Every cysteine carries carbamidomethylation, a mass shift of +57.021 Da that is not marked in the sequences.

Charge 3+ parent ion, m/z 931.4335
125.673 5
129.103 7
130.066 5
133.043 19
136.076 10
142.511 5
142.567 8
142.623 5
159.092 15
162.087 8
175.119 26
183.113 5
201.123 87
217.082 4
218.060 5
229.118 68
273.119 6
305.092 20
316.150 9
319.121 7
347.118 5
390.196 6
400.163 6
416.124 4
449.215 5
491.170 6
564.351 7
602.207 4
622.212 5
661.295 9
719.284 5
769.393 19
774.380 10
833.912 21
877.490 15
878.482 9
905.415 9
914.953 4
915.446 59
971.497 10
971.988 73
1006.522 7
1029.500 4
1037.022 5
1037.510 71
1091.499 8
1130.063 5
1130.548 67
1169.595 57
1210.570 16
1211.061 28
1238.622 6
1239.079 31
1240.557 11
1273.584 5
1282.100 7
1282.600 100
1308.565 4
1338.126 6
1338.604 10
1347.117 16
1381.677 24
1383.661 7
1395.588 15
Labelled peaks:
  1282.600 y20^2
  201.123 a2
  971.988 y15^2
  1037.510 y16^2
  229.118 b2
  1130.548 y17^2
  915.446 y14^2
  1169.595 y9
  1239.079 y19^2
  175.119 y1
  1381.677 y11
  833.912 y13^2
  305.092 int. SGC
  769.393 y12^2
  133.043 immonium C(cam)
  1347.117 y21^2
  1210.570 y18^2
  159.092 immonium W
  877.490 y7
  136.076 immonium Y
  1338.604 y21-NH3^2
  316.150 b3
  319.121 int. CW-CO
  564.351 y4
  491.170 int. SGCW
  449.215 int. YER
  347.118 int. CW
  1273.584 y20-H2O^2
  218.060 int. GC
  719.284 b6
  217.082 int. ES
Putative peptide: VESGCWMLYERPN(+0.98)YQ(+0.98)GQQYLLR (strong, 90%)
Precursor error: +1.9 ppm; Intensity explained: 78%; Bond coverage: 15 of 21; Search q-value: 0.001

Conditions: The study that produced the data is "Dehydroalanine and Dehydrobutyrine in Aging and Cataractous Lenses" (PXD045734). Sample: Homo sapiens. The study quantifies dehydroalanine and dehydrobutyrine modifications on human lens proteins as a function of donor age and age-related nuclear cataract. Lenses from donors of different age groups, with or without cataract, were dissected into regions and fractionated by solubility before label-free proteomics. Lens regions homogenized and split into water-soluble, urea-soluble and urea-insoluble fractions; reduced, alkylated, trypsin-digested, STAGE-tip cleaned; nanoLC C18 90-min gradient, Q Exactive Plus, data-dependent HCD MS/MS. The sample: material: lens fiber cells; extract: urea-soluble fraction; lens region: inner nucleus. The digest was prepared with trypsin. Frag. method: HCD.